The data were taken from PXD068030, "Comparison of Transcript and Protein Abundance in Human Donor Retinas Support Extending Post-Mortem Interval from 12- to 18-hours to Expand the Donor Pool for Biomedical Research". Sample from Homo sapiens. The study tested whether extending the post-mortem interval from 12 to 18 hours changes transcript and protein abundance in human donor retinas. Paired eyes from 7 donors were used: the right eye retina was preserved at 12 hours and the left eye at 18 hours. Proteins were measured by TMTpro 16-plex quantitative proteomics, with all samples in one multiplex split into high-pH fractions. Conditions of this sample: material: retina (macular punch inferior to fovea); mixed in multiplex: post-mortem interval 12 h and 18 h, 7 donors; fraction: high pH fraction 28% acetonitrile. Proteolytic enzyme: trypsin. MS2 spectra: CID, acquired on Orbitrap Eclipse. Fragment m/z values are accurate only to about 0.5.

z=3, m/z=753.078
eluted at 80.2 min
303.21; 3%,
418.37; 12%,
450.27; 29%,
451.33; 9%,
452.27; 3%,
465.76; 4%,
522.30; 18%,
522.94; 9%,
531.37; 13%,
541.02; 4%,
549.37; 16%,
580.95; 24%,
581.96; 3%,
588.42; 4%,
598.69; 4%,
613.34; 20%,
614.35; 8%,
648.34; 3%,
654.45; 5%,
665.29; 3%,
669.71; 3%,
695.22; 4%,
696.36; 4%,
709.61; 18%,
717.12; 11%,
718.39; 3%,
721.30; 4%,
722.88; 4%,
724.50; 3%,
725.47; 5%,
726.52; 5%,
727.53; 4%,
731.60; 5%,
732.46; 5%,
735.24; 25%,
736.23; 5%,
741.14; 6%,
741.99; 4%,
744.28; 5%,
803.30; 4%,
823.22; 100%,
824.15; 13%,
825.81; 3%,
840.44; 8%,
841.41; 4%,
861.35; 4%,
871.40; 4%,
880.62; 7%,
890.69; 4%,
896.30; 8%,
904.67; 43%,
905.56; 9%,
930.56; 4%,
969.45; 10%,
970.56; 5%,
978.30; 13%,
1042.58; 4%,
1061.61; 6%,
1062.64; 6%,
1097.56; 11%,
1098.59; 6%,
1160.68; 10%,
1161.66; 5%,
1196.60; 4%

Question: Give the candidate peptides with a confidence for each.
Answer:
1. [+304.2071]-ILSNESLVQENLYFQR: secure, 99%

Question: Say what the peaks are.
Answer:
303.21 y2
418.37 b1
450.27 y3
451.33 y3 isotope
531.37 b2
549.37 y8++
580.95 b8++
613.34 y4
614.35 y4 isotope
709.61 b10++
726.52 y5
732.46 b4
823.22 b12++
840.44 y6
841.41 y6 isotope
904.67 b13++
930.56 b6-H2O
969.45 y7
970.56 y7 isotope
978.30 b14++
1061.61 b7
1097.56 y8
1098.59 y8 isotope
1160.68 b8
1161.66 b8 isotope
1196.60 y9

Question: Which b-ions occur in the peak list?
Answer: b1, b2, b4, b7, b8, b10, b12, b13 and b14.

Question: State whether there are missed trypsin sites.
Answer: No missed cleavages.